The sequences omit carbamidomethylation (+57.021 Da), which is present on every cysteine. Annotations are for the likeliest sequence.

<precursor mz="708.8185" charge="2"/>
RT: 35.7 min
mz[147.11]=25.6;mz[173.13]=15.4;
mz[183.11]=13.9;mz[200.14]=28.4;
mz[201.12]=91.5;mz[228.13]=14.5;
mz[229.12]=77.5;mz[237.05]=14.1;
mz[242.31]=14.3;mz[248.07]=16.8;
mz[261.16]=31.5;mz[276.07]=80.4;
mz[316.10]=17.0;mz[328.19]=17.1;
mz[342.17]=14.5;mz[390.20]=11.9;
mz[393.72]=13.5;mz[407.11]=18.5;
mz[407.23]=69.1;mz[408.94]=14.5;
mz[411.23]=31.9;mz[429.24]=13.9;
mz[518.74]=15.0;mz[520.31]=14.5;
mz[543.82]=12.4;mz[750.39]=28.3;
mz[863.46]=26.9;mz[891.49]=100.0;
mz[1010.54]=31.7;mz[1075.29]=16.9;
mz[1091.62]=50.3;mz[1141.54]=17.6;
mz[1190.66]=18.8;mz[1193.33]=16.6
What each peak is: b(2)+ (276.07), y(8)+ (1010.54), y(2)+ (261.16), y(6)+ (750.39), y(7)+ (863.46), y(1)+ (147.11), b(3)+ (407.11), a(2)+ (248.07), y(3)+ (390.20)
Proposed peptide: DCMFLFNVENK
Est. probability: 99%
PTMs: only the fixed ones
Monoisotopic mass: 1415.6214 Da
Precursor error: +0.8 ppm
Matched intensity: 27%
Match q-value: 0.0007
Order not fixed by the main ion series: D1-C2, F6-V8

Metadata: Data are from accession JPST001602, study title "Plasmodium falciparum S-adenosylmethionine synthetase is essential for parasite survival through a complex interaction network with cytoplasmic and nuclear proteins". Recorded for this sample: organism: Plasmodium falciparum; strain: NF54; extract: streptavidin pull-down of biotinylated proteins; method: nanoLC-MS/MS Orbitrap Exploris 480 DDA positive mode. Digestion of the proteins employed trypsin. Acquired with HCD fragmentation.